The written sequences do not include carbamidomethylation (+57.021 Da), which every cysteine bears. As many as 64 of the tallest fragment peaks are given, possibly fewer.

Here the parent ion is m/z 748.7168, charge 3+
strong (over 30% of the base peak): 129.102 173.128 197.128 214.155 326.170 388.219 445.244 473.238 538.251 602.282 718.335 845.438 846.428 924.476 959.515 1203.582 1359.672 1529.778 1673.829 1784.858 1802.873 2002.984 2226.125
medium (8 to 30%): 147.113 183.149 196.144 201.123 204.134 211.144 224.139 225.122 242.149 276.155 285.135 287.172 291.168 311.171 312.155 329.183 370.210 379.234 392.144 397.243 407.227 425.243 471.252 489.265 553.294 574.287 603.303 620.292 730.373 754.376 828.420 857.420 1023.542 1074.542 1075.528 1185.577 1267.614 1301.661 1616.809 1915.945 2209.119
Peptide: QLSLEGSGLGVEDLKDNTPSGK - 0.99
PTMs: none; Theoretical neutral mass: 2243.1281 Da; Precursor mass error: +0.2 ppm; Bond coverage: 18 of 21; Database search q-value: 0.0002; Residues whose order the peaks leave open: Q1-L2, G8-L9, G10-V11
Fragment annotation: 147.113 -> y1, 204.134 -> y2, 291.168 -> y3, 388.219 -> y4, 489.265 -> y5, 603.303 -> y6, 718.335 -> y7, 846.428 -> y8, 959.515 -> y9, 1074.542 -> y10, 1203.582 -> y11, 1359.672 -> y13, 1529.778 -> y15, 1616.809 -> y16, 1673.829 -> y17, 1802.873 -> y18, 1915.945 -> y19, 2002.984 -> y20, 242.149 -> b2, 329.183 -> b3, 129.102 -> y1-H2O, 370.210 -> y4-H2O, 471.252 -> y5-H2O, 828.420 -> y8-H2O, 1185.577 -> y11-H2O, 1784.858 -> y18-H2O, 224.139 -> b2-H2O, 225.122 -> b2-NH3, 311.171 -> b3-H2O, 312.155 -> b3-NH3, 425.243 -> b4-NH3, 553.294 -> b5-H2O, 754.376 -> b8-H2O, 924.476 -> b10-H2O, 1023.542 -> b11-H2O, 1267.614 -> b13-H2O, 214.155 -> a2, 173.128 -> internal LS-CO, 201.123 -> internal LS

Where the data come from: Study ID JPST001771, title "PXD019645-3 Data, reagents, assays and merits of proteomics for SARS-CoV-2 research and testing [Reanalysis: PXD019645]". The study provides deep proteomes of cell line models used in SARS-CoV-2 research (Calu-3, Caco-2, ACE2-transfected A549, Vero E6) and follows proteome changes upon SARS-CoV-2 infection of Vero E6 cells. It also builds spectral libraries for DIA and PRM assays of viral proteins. Recorded for this sample: material: cells. Protein digestion was performed with trypsin. The measurements were made on Orbitrap Fusion Lumos.